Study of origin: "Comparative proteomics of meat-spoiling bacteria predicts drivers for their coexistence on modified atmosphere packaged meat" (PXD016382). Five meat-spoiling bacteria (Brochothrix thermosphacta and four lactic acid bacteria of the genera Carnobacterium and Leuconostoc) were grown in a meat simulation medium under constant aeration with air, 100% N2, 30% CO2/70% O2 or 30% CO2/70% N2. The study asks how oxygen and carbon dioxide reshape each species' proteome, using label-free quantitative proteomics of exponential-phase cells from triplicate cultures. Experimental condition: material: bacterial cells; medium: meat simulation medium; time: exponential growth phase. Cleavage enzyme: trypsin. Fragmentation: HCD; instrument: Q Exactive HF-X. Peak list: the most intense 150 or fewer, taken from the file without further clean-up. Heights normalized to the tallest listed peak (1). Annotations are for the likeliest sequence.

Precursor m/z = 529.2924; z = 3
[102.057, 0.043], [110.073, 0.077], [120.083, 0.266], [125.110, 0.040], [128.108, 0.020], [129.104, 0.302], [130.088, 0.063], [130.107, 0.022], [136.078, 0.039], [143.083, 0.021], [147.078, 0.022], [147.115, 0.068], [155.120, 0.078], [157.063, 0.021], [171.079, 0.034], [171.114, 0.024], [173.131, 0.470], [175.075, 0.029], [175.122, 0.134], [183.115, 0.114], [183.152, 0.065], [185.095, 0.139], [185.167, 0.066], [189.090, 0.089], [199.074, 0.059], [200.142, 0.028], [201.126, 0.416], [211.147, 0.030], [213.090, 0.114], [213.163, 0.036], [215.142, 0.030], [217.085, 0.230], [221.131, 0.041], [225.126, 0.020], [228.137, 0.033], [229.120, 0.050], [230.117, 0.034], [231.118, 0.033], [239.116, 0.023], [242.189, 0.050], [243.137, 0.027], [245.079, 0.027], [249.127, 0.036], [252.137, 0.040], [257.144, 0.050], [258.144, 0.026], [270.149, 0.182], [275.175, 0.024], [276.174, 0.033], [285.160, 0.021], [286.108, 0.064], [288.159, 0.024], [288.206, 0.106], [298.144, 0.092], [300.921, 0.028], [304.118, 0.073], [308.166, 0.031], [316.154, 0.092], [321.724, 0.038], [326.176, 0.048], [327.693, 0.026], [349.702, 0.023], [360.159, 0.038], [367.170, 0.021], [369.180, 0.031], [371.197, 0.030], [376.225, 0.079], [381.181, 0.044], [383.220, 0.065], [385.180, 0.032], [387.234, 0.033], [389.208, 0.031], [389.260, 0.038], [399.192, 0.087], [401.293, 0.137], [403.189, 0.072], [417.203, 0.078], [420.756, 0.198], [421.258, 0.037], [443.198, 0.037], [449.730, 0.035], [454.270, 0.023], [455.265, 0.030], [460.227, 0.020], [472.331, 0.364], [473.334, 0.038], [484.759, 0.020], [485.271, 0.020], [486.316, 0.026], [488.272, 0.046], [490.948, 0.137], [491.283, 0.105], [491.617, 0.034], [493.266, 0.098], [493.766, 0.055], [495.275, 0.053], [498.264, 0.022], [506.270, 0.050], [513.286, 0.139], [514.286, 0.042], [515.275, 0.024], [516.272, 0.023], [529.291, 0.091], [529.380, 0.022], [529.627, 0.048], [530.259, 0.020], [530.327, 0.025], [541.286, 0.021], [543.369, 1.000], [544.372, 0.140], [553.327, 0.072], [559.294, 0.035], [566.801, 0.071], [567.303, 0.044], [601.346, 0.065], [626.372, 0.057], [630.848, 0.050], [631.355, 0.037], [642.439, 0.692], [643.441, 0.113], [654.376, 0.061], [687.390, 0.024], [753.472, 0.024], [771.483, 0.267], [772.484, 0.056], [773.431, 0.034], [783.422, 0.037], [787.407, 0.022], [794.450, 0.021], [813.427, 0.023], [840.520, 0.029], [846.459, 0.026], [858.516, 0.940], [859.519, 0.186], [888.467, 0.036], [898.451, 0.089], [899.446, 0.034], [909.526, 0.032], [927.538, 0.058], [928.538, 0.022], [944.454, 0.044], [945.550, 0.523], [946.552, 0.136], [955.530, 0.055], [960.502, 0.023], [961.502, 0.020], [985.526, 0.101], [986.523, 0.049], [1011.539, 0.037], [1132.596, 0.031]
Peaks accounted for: 110.073: Imm-H; 120.083: Imm-F; 129.104: y(1)-H2O; 130.088: y(1)-NH3; 130.107: y(1)-H2O isotope; 147.115: y(1); 185.095: a(2); 213.090: b(2); 257.144: y(4)(2+); 275.175: y(2); 308.166: b(3)-H2O; 326.176: b(3); 349.702: b(6)(2+); 376.225: y(3); 454.270: b(4); 490.948: y(12)(3+); 491.283: y(12)(3+) isotope; 491.617: y(12)(3+) 2nd isotope; 493.266: y(8)(2+); 493.766: y(8)(2+) isotope; 495.275: y(4)-H2O; 513.286: y(4); 514.286: y(4) isotope; 529.291: prec(3+); 529.627: prec(3+) isotope; 566.801: y(9)(2+); 567.303: y(9)(2+) isotope; 601.346: b(5); 626.372: y(5); 630.848: y(10)(2+); 631.355: y(10)(2+) isotope; 687.390: y(11)(2+); 813.427: b(7); 888.467: y(7); 960.502: b(8); 961.502: b(8) isotope; 985.526: y(8); 986.523: y(8) isotope; 1132.596: y(9)
Interpretation: DPLKFPDFIHTQK, probability 0.90
PTMs: none; Molecular formula: C75H112N18O20; Calculated mass: 1584.8300 Da; Explained intensity: 22%; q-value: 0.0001
Further peaks fit a co-eluting peptide: LSSEVAAILR, 2+, precursor 529.82. Ions: 175.122: y(1); 201.126: b(2); 288.159: b(3); 288.206: y(2); 401.293: y(3); 417.203: b(4); 472.331: y(4); 516.272: b(5); 543.369: y(5); 642.439: y(6); 771.483: y(7); 858.516: y(8); 945.550: y(9)